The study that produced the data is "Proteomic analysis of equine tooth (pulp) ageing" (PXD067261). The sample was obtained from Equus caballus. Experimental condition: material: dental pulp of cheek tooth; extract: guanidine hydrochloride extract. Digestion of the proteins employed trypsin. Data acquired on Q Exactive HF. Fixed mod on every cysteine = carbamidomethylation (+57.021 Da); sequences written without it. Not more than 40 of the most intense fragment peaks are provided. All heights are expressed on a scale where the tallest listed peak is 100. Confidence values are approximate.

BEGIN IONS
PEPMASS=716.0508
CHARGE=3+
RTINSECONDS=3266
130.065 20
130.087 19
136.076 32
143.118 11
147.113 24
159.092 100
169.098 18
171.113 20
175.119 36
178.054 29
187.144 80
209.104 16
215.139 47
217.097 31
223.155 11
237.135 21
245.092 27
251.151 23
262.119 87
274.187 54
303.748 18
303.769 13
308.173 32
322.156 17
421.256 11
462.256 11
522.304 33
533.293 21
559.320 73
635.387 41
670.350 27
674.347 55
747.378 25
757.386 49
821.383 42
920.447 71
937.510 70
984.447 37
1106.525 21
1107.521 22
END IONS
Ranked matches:
1. TLAVHLPNDFTPAVHASLDK	90%
Elemental formula: C97H152N26O29
Calculated mass: 2145.1219 Da
Explained intensity: 32%
Cleavages seen: 8 of 19
Measured neutral mass: 2145.131 Da
Termini: one end was not made by the enzyme
Stretches of unproven order: T1-L2, A3-H5, P7-T11, P12-V14, S17-D19
Assigned peaks: 130.087: y_1-NH3; 147.113: y_1; 187.144: a_2; 215.139: b_2; 308.173: AVH internal; 421.256: LAVH internal; 462.256: y_4; 522.304: b_5; 533.293: y_5; 635.387: b_6; 670.350: y_6; 747.378: y_14-H2O^2; 937.510: y_9